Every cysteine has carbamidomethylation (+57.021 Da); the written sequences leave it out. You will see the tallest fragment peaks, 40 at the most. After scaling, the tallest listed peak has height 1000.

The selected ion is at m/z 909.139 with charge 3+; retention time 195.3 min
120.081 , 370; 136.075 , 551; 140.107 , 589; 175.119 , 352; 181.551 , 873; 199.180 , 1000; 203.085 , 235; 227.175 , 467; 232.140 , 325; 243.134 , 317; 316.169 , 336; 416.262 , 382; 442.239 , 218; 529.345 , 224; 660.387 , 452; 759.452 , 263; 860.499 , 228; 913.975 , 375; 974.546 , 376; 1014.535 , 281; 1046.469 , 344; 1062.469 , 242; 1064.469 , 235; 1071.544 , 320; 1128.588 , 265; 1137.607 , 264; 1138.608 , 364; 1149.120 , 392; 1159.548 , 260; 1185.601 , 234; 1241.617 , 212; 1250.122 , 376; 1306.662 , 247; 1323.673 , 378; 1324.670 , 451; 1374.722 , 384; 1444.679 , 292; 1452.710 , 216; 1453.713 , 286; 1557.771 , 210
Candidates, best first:
1. ILEDLDSLGVLICYMHNK[Propionyl]IHSAK | 0.30
Peak assignments:
| m/z | ion |
|---|---|
| 199.180 | a2 |
| 136.075 | immonium Y |
| 227.175 | b2 |
| 1250.122 | y21++ |
| 913.975 | y15++ |
| 1071.544 | y18++ |
| 1444.679 | y11 |
| 1306.662 | y22++ |
| 1185.601 | y20++ |
| 442.239 | y4 |
| 1241.617 | y21-NH3++ |
| 1557.771 | y12 |

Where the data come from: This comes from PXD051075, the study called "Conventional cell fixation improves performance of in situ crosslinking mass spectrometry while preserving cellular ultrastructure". Organisms in this study: Escherichia coli and Homo sapiens. Experimental condition: strain: A549; material: cells; treatment: 4% formaldehyde fixation; dose: 1 mM labeling reagent; time: 30 min labeling; medium: Ham's F-12K with 10% FBS. Digestion was done with trypsin. Setup: Orbitrap Eclipse, HCD.